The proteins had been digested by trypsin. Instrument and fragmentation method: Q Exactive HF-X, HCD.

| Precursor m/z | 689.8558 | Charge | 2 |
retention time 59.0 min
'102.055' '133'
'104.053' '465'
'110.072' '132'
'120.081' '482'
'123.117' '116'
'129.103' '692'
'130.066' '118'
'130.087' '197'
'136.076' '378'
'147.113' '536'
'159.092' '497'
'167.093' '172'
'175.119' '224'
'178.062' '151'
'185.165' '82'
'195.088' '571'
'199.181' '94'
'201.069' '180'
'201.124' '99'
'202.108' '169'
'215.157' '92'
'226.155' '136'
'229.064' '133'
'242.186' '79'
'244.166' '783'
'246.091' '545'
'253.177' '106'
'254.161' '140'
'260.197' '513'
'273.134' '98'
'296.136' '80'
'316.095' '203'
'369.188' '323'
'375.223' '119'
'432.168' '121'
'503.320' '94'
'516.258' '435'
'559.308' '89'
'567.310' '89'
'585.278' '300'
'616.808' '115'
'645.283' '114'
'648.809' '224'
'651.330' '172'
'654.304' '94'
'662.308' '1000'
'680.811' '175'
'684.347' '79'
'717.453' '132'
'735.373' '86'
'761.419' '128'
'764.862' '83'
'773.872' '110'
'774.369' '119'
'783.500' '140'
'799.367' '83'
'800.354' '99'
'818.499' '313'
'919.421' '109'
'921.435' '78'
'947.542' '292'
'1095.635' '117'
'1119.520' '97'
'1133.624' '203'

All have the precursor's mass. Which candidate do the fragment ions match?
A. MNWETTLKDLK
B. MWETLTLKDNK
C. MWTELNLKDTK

The answer is MNWETTLKDLK, option A. In terms of matched b and y ions, the counts are 13 for A, 2 for B and 2 for C.

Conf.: very strong
Fragment assignments:
102.055: Imm-E
104.053: Imm-M
129.103: y1-H2O+
130.087: y1-NH3+
147.113: y1+
159.092: Imm-W
229.064: b2-NH3+
242.186: y2-H2O+
246.091: b2+
260.197: y2+
375.223: y3+
432.168: b3+
503.320: y4+
567.310: y9++
616.808: b10++
717.453: y6+
818.499: y7+
947.542: y8+
1119.520: b9+
1133.624: y9+